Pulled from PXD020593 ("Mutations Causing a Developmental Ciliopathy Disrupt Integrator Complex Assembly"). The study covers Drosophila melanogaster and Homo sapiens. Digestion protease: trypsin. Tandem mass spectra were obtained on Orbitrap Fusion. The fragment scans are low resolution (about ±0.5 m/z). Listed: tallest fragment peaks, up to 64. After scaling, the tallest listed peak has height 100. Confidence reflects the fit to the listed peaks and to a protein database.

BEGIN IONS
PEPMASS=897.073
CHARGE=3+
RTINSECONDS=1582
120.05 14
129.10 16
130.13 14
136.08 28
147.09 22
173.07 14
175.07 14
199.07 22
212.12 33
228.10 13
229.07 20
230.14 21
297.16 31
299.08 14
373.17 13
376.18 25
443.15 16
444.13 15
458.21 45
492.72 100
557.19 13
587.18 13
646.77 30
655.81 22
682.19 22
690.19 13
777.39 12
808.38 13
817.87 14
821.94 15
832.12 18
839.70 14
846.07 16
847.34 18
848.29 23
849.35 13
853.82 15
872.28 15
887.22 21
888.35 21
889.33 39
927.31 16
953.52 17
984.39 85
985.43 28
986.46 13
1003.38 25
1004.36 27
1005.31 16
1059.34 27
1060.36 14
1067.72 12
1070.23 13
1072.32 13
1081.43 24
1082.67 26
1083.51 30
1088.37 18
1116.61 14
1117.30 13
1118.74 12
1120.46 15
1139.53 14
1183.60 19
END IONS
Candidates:
#1 GPGLSIC[Carbamidomethyl]SLC[Carbamidomethyl]VDAYHPDC[Carbamidomethyl]NDPTLK (confidence 0.90)
Monoisotopic mass: 2688.1982 Da; Share of listed intensity explained: 21%; Bonds covered: 7 of 23; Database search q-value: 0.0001; Protein match: EG:100G10.6 protein (Lint-O, O76866); Location: 197-220; Taxon: Drosophila melanogaster; Observed mass: 2688.197 Da; Order not fixed by the main ion series: G1-G3, L4-S5, I6-C7, S8-H15, P16-D17, C18-D20, P21-L23
Ions assigned: y1-H2O+ at 129.10 | immonium Y at 136.08 | y1+ at 147.09 | b3+ at 212.12 | a4+ at 297.16 | y4+ at 458.21 | y7+ at 847.34 | y17++ at 1003.38 | y9+ at 1059.34 | y9+ isotope at 1060.36 | b20++ at 1116.61 | y19++ at 1139.53